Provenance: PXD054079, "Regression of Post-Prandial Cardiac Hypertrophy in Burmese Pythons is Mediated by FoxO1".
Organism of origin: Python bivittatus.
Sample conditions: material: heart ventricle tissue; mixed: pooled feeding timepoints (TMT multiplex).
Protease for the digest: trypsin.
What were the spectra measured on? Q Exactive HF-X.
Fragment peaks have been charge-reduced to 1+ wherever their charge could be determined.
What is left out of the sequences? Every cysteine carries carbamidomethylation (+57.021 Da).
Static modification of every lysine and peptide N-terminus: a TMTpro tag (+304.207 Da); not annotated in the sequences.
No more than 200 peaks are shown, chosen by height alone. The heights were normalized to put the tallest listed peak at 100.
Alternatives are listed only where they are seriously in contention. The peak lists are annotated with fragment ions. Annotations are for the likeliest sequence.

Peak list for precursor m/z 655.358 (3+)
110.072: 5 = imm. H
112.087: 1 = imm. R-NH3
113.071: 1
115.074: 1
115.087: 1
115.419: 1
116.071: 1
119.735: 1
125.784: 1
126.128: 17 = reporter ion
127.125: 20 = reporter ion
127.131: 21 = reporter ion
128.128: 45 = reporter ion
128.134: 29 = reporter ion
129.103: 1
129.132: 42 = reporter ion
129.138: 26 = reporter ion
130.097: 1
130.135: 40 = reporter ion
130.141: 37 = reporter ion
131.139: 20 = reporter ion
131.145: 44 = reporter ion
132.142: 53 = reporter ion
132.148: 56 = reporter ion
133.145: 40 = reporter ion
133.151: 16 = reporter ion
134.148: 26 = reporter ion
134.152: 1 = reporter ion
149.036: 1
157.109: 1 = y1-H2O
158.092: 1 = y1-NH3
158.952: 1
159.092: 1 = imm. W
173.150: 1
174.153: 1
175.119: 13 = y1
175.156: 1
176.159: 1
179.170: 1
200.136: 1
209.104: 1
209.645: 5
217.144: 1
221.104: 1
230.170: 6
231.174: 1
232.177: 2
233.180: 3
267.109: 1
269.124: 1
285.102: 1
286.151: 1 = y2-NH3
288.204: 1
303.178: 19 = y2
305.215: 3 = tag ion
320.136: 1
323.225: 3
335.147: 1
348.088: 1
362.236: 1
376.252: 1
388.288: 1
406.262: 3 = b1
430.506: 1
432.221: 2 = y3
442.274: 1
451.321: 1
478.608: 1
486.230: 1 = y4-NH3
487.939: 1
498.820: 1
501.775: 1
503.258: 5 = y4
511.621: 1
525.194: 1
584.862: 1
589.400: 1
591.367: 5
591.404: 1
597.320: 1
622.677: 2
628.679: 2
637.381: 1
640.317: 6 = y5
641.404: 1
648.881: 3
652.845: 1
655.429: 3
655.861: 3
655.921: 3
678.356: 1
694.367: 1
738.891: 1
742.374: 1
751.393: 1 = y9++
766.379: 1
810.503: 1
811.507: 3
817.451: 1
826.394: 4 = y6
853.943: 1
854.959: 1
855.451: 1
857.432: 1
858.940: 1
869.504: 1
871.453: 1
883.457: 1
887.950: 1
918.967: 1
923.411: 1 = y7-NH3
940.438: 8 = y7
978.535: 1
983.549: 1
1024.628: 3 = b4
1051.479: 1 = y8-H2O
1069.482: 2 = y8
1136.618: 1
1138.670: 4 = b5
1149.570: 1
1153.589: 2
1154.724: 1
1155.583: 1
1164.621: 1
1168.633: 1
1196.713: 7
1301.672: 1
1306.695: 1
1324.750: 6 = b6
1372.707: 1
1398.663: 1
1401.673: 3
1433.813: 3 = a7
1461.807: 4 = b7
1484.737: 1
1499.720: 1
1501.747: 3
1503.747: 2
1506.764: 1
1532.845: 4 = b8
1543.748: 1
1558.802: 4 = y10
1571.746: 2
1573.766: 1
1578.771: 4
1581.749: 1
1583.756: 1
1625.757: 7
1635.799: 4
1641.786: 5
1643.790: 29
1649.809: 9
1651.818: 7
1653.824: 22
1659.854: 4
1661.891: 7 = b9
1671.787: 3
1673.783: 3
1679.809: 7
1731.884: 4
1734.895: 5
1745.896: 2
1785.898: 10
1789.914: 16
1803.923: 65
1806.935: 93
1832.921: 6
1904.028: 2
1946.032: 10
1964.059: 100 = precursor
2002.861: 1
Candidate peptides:
- TGKENWHAEQR - 99%
PTMs: only the fixed ones
Share of listed intensity explained: 63%
Bonds covered: 10 of 10
Source protein: Laminin subunit gamma-1 (LAMC1, A0A9F2N4C2)
Residues: 507-517
Order not fixed by the main ion series: none